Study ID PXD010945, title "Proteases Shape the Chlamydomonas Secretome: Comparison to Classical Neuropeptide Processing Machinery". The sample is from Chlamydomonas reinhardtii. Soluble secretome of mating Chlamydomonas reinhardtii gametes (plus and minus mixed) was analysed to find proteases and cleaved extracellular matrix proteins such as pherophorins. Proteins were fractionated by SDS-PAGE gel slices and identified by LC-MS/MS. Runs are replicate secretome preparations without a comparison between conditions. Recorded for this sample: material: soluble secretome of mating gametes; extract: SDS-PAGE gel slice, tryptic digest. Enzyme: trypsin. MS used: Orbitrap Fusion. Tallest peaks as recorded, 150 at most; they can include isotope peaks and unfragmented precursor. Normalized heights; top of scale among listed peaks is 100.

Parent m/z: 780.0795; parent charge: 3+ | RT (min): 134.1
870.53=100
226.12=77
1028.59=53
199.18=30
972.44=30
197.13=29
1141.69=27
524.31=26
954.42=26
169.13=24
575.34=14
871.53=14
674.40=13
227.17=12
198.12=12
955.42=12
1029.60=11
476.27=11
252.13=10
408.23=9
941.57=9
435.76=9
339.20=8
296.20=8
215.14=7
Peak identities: y4+ 476.27, y5+ +V 575.34, y6+ +V 674.40, y8+ +PV 870.53, y8++ 435.76, y9+ +A 941.57, y10+ +S 1028.59, y11+ +L 1141.69, b2+ +IL 227.17, b9+ 972.44, b9-H2O+ 954.42, a2+ 199.18, internal PV-CO 169.13, internal PV 197.13, internal PQ-CO 198.12, internal PQ 226.12, internal PVV 296.20, internal PQL 339.20, internal PVVVE 524.31, y8+ isotope 871.53, b9-H2O+ isotope 955.42, y10+ isotope 1029.60
Match: ILGWNDDGTPQLSAPVVVELSK (0.90)
PTMs: none
Calculated monoisotopic mass: 2337.2216 Da
Matched intensity: 95%
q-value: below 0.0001
Source protein: Ysc84 actin-binding domain-containing protein (CHLRE_12g541550v5, A0A2K3D6V3)
Location: 65-86
Taxon: Chlamydomonas reinhardtii
Order taken from the database: G3-T9, P10-Q11, P15-V16, E19-K22